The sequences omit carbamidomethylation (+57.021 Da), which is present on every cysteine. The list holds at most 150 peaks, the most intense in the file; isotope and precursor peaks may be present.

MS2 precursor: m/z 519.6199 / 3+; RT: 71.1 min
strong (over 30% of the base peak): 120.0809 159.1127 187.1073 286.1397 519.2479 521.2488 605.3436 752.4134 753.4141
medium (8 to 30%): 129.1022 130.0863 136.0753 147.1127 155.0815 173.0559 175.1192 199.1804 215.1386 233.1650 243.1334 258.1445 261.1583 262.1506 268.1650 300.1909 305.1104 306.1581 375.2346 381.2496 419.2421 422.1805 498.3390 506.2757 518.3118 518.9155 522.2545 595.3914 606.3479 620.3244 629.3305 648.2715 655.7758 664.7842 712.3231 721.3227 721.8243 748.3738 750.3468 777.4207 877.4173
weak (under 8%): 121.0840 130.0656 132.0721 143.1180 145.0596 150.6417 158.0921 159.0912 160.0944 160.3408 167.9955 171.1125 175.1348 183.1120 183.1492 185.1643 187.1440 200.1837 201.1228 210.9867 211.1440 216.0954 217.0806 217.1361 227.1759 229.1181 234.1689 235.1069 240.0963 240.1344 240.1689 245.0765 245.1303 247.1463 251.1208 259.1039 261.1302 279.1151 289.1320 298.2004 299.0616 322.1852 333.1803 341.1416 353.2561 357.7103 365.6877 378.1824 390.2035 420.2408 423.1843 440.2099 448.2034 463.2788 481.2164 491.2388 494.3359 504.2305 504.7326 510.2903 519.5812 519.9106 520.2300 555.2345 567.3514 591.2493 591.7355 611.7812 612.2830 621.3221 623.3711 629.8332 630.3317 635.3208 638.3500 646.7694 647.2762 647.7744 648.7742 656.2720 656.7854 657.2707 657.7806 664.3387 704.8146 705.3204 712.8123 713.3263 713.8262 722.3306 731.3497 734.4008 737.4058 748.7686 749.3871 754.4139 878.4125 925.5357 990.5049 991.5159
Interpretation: SVLPGILEQVVSCR - 0.98
Modifications: only the fixed ones | Theoretical neutral mass: 1555.8392 Da | From protein: Vacuolar protein sorting-associated protein 35 (PSYICH_LOCUS8854, A0A9P0GF31) | Residues: 243-256 | Organism: Psylliodes chrysocephalus | Observed mass: 1555.838 Da
Marked peaks: 175.1192 y1, 422.1805 y3, 521.2488 y4, 261.1302 y4++, 620.3244 y5, 748.3738 y6, 877.4173 y7, 990.5049 y8, 629.3305 y11++, 187.1073 b2, 300.1909 b3, 567.3514 b6, 158.0921 y1-NH3, 504.2305 y4-NH3, 731.3497 y6-NH3, 365.6877 y6-H2O++, 159.1127 a2, 268.1650 int. LPG, 381.2496 int. LPGI, 510.2903 int. PGILE, 638.3500 int. PGILEQ, 423.1843 y3 isotope, 522.2545 y4 isotope, 621.3221 y5 isotope, 629.8332 y11++ isotope, 630.3317 y11++ 2nd isotope, 991.5159 y8 isotope

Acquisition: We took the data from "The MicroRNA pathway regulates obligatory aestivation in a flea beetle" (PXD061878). Sample species: Psylliodes chrysocephalus. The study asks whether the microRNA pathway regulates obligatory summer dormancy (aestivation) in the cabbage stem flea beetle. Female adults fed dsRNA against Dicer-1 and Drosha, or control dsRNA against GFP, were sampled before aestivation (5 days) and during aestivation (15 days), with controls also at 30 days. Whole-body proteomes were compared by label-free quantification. Experimental condition: material: whole body, adult females (pool of 4). Cleavage enzyme: trypsin. The mass spectrometer used was Q Exactive, with HCD as the fragmentation method.